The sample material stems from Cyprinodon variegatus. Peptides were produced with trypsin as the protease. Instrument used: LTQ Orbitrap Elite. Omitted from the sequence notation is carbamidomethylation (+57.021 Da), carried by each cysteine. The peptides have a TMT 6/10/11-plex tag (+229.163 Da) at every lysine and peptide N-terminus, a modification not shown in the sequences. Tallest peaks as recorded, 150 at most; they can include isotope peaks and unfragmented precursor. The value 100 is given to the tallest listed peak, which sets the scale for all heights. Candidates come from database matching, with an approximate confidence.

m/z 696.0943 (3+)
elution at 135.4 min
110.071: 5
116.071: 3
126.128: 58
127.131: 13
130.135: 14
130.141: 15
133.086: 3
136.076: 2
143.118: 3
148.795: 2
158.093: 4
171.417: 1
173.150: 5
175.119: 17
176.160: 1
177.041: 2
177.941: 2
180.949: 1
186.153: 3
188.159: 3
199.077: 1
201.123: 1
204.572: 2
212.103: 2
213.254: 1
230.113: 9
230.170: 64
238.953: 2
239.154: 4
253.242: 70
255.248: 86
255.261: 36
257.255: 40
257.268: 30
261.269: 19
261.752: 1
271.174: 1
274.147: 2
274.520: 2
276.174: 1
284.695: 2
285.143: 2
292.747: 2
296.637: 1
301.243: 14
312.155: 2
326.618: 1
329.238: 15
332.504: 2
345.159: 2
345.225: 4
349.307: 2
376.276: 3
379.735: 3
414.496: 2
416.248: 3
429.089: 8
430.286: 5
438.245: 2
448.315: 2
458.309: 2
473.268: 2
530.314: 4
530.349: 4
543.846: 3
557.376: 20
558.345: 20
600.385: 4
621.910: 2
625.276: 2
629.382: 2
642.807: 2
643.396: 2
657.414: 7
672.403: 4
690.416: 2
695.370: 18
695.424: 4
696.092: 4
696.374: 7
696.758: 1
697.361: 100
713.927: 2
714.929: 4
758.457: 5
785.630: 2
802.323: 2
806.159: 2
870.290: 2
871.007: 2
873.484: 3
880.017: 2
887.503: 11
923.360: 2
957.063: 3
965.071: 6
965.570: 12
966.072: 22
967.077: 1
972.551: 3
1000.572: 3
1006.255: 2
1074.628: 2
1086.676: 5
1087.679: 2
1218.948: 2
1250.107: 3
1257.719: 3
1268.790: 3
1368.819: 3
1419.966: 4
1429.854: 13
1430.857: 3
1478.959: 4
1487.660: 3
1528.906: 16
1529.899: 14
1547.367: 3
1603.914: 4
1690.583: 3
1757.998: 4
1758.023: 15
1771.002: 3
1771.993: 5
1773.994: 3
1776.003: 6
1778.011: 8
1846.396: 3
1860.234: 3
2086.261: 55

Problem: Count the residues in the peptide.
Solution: Number of residues: 15.

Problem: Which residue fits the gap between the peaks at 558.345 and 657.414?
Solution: Gap of 99.069 observed, consistent with residue mass 99.068 for valine (V).

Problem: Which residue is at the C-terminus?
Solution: Arginine, written R.

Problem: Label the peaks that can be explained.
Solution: 175.119 (y1) | 345.225 (y3) | 458.309 (y4) | 557.376 (y5) | 672.403 (y6) | 1086.676 (y8) | 543.846 (y8++) | 600.385 (y9++) | 1429.854 (y11) | 1528.906 (y12) | 1758.023 (y14) | 329.238 (b1) | 430.286 (b2) | 558.345 (b3) | 657.414 (b4) | 758.457 (b5) | 887.503 (b6) | 1000.572 (b7) | 158.093 (y1-NH3) | 271.174 (y2-NH3) | 871.007 (y14-NH3++) | 301.243 (a1) | 530.349 (a3) | 690.416 (precursor-NH3+++) | 696.092 (precursor+++) | 2086.261 (precursor) | 530.314 (internal-GKD) | 629.382 (internal-GKDV) | 643.396 (internal-IGKD) | 230.170 (tag ion) | 126.128 (reporter) | 127.131 (reporter) | 130.135 (reporter) | 130.141 (reporter) | 1087.679 (y8 M+1) | 1430.857 (y11 M+1) | 1529.899 (y12 M+1)

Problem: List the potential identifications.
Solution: VTQVTEIGKDVIGLR - secure, 99%